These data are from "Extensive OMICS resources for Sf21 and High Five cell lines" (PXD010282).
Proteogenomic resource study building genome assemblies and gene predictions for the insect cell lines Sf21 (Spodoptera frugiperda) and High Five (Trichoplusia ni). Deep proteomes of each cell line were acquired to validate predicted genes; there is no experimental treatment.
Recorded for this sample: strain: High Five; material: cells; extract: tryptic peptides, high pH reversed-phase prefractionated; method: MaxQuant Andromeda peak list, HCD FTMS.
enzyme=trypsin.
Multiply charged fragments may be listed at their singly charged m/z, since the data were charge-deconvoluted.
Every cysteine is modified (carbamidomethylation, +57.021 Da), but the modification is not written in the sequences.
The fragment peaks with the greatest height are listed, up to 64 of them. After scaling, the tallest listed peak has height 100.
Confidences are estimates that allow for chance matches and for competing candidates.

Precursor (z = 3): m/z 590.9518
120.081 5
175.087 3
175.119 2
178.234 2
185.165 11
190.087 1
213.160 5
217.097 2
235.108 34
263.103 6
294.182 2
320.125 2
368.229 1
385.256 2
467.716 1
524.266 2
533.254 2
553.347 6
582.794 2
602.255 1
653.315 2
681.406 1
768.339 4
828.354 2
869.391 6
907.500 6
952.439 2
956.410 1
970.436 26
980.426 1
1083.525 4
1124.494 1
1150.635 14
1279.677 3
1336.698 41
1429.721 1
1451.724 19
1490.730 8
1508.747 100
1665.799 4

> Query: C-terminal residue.
R, that is, arginine.

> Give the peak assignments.
120.081 immonium F; 175.119 y1; 235.108 a2; 263.103 b2; 320.125 b3; 368.229 y3-NH3; 385.256 y3; 553.347 y5; 681.406 y6; 907.500 y8; 1150.635 y10; 1279.677 y11; 1336.698 y12; 1451.724 y13; 1490.730 y14-H2O; 1508.747 y14

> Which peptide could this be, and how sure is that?
DFGDGESRPEQPAPLR, 0.99

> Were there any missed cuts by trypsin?
No site was missed.

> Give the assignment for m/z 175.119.
Identity of m/z 175.119: y1 - the last residue (R), charge 1+.

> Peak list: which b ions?
b2 and b3.